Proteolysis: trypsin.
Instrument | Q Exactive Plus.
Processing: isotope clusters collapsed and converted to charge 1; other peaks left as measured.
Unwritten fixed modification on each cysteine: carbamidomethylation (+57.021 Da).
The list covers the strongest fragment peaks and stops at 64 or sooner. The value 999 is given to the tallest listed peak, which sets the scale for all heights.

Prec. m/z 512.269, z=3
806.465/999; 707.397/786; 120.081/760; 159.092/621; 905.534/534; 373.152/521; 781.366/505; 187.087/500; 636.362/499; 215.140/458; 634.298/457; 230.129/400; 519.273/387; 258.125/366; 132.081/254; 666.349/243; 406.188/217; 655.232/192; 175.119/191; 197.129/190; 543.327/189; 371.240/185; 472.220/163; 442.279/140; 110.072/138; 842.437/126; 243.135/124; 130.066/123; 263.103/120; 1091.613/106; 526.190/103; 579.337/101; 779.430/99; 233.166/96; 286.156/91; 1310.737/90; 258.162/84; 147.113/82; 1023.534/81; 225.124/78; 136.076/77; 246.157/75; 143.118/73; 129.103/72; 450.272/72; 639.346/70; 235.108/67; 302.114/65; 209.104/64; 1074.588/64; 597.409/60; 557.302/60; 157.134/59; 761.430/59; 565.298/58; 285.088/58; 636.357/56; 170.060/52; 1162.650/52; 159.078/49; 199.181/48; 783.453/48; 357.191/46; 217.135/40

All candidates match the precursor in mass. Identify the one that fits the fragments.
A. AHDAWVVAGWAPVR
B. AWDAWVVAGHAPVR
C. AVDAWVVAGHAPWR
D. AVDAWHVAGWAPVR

B fits best.

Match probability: 99%
Peak labels:
- 806.465: y8
- 707.397: y7
- 159.092: immonium W
- 905.534: y9
- 373.152: b3
- 230.129: a2
- 258.125: b2
- 175.119: y1
- 197.129: int. PV
- 371.240: y3
- 472.220: int. DAWV
- 442.279: y4
- 110.072: immonium H
- 1091.613: y10
- 579.337: y5
- 286.156: int. WV
- 258.162: int. WV-CO
- 639.346: y12++
- 302.114: int. WD
- 209.104: int. HA
- 1074.588: y10-NH3
- 636.357: y6
- 1162.650: y11
- 357.191: int. AWV